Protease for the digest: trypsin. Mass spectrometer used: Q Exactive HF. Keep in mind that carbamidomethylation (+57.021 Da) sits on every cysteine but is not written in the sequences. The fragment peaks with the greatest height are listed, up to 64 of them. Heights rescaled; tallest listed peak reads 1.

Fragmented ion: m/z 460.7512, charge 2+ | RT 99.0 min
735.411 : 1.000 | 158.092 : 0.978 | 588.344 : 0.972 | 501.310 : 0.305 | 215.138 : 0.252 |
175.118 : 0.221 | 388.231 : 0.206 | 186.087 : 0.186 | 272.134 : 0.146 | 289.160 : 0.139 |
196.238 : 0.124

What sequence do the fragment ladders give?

The precursor m/z of 460.7512 at charge 2+ translates to a neutral mass of 919.488 Da.

y ladder from the C-terminus, baseline water + proton = 19.018:
y1 175.118: +156.100 = R
y2 289.160: +114.042 = N
y3 388.231: +99.071 = V
y4 501.310: +113.079 = L/I
y5 588.344: +87.034 = S
y6 735.411: +147.067 = F
Gap between the last y ion and the whole peptide (MH+): 185.08 = maybe A + N, or G + Q; order not shown

These steps get as far as [gap 185.08]FSLVNR, leaving the gaps open. Any L could be I.

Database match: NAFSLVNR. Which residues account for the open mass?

185.08 = NA (calculated 185.080)
Calculated mass 919.488 Da; observed 919.488 Da.

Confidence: 0.99
Assigned peaks:
| m/z | ion |
|---|---|
| 175.118 | y1 |
| 289.160 | y2 |
| 388.231 | y3 |
| 501.310 | y4 |
| 588.344 | y5 |
| 735.411 | y6 |
| 186.087 | b2 |
| 272.134 | y2-NH3 |
| 158.092 | a2 |